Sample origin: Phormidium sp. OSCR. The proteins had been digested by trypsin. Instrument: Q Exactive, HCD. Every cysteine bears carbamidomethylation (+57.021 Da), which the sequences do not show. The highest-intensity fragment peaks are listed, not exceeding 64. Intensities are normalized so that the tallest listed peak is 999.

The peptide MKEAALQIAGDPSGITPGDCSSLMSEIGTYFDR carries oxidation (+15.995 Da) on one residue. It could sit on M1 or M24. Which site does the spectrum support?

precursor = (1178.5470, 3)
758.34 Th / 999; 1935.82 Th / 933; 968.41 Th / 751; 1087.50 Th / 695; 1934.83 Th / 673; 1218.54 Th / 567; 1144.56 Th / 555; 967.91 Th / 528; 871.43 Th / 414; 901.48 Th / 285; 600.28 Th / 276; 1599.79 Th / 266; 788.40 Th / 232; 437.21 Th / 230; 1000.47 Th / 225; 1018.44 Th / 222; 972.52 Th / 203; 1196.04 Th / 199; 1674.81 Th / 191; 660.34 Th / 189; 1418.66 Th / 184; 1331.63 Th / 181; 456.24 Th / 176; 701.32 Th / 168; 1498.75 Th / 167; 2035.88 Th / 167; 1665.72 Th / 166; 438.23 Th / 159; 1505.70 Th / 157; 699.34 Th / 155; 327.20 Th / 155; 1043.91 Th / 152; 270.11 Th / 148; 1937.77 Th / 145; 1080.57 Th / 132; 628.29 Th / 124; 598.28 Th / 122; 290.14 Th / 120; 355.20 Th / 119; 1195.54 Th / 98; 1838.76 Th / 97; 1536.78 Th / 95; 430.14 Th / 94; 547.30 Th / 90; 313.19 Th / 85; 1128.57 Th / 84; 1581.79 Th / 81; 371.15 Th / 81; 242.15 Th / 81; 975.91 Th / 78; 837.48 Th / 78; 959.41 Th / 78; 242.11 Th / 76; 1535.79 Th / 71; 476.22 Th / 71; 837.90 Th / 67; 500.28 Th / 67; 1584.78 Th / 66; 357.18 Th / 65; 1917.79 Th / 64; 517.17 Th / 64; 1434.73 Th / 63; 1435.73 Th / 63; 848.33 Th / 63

The site turns out to be M1: M[Oxidation]KEAALQIAGDPSGITPGDCSSLMSEIGTYFDR. The signal assigned to b11 at 1144.56, y10 at 1218.54 and y17 at 1934.83 is compatible with M1 and not with M24.

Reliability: 0.99
Ions assigned: int. LQ = 242.15; int. GDP = 270.11; y2 = 290.14; int. ALQ = 313.19; int. PSGI = 355.20; int. IAGD = 357.18; int. TPGD = 371.15; int. PGDC = 430.14; y3 = 437.21; int. PSGIT = 456.24; b4 = 476.22; int. PGDCS = 517.17; y4 = 600.28; b6 = 660.34; y5 = 701.32; y6 = 758.34; b7 = 788.40; b8-CH4SO = 837.48; y7 = 871.43; b8 = 901.48; y17-NH3++ = 959.41; y17++ = 967.91; y17++ isotope = 968.41; b9 = 972.52; y8 = 1000.47; y18++ = 1018.44; b11-CH4SO = 1080.57; y9 = 1087.50; b11 = 1144.56; y22++ = 1195.54; y22++ isotope = 1196.04; y10 = 1218.54; y11 = 1331.63; y12 = 1418.66; b15 = 1498.75; y13 = 1505.70; b16-H2O = 1581.79; b16 = 1599.79; y14 = 1665.72; y17-NH3 = 1917.79; y17 = 1934.83; y17 isotope = 1935.82; y18 = 2035.88